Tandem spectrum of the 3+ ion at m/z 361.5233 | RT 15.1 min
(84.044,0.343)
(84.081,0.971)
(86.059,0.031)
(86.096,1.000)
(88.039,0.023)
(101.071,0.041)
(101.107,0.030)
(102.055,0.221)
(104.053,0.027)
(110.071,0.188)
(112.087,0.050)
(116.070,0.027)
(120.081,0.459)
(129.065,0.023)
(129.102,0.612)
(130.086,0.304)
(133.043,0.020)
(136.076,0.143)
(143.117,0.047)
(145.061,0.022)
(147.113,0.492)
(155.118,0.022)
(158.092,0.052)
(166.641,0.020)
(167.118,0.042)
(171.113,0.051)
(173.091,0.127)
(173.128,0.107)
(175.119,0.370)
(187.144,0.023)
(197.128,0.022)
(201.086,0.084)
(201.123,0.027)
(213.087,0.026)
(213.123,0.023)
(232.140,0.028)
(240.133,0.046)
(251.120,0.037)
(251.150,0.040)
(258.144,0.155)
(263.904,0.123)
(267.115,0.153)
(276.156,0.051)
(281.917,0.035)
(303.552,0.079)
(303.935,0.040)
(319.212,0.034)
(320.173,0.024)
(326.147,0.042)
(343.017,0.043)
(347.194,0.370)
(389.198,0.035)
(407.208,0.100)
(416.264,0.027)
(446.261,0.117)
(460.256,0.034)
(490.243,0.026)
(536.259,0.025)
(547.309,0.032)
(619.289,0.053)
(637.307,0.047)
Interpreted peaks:
* 147.113 = y1 +K
* 276.156 = y2 +E
* 347.194 = y3 +A
* 446.261 = y4 +V
* 547.309 = y5 +T
* 407.208 = b3 +KFM
* 536.259 = b4 +E
* 637.307 = b5 +T
* 129.102 = y1-H2O
* 130.086 = y1-NH3
* 258.144 = y2-H2O
* 389.198 = b3-H2O
* 619.289 = b5-H2O
* 101.107 = a1
* 84.044 = imm. E-H2O
* 84.081 = imm. K-NH3
* 102.055 = imm. E
* 104.053 = imm. M
* 120.081 = imm. F
Best match: KFMETVAEK
Chance of being right: 0.99
Molecular formula: C48H79N11O15S
Monoisotopic mass: 1081.5478 Da
Explained intensity: 57%
Cleavages seen: 6 of 8
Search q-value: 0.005
Protein match: Clusterin (CLU, P10909)
Species: Homo sapiens
Peptide ends: one end was not made by the enzyme
Order not fixed by the main ion series: K1-M3

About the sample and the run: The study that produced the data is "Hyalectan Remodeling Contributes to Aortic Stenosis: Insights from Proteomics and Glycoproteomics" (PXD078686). The analysed material came from Homo sapiens. Human aortic valve leaflets from heart transplant donors (controls) and from patients with calcific aortic valve disease, the latter split into noncalcified and calcified regions, were profiled by extracellular matrix proteomics to study hyalectan remodelling. This dataset holds the guanidine hydrochloride (core matrisome) extracts. Sample conditions: material: aortic valve leaflet; extract: 4 M guanidine hydrochloride extract (core matrisome), deglycosylated. The peptides come from proteins digested with trypsin. How were the spectra acquired? On Q Exactive HF, using HCD.